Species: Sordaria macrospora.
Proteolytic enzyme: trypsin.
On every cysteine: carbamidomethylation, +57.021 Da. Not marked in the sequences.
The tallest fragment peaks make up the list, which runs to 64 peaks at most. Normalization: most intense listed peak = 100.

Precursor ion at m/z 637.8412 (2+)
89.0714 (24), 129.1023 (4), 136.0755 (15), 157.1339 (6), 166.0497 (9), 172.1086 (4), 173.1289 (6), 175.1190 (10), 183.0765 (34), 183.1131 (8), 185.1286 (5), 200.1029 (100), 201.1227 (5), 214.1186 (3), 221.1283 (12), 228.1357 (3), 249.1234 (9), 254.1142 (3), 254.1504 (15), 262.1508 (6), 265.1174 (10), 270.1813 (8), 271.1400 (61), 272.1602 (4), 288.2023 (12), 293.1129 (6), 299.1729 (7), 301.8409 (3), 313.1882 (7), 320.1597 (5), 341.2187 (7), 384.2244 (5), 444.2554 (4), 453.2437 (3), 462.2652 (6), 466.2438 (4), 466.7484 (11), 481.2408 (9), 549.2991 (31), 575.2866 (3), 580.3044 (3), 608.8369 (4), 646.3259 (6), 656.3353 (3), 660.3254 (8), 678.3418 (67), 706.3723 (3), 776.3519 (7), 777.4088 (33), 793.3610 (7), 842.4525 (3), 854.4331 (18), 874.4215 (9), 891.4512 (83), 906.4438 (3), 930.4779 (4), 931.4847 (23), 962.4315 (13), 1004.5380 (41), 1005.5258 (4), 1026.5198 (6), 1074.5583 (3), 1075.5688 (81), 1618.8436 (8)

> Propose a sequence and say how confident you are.
* AQALNVESSISR: 99%

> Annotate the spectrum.
internal AL-CO 157.1339; a2 172.1086; internal SI-CO 173.1289; y1 175.1190; b2-NH3 183.0765; internal SI-H2O 183.1131; internal AL 185.1286; b2 200.1029; internal SI 201.1227; internal NV 214.1186; internal LN 228.1357; b3-NH3 254.1142; y2 262.1508; b3 271.1400; internal ALN 299.1729; internal QAL 313.1882; b4 384.2244; y4-H2O 444.2554; y4 462.2652; b5-NH3 481.2408; y5 549.2991; b6-NH3 580.3044; y6-H2O 660.3254; y6 678.3418; y7 777.4088; y8-NH3 874.4215; y8 891.4512; y9 1004.5380; y10 1075.5688
Probable second peptide in the scan: VAVVLM[+15.9949]AGGQGTR/2 at m/z 637.85, with b3 270.1813; y6 575.2866; y7 646.3259; y8 793.3610; y9 906.4438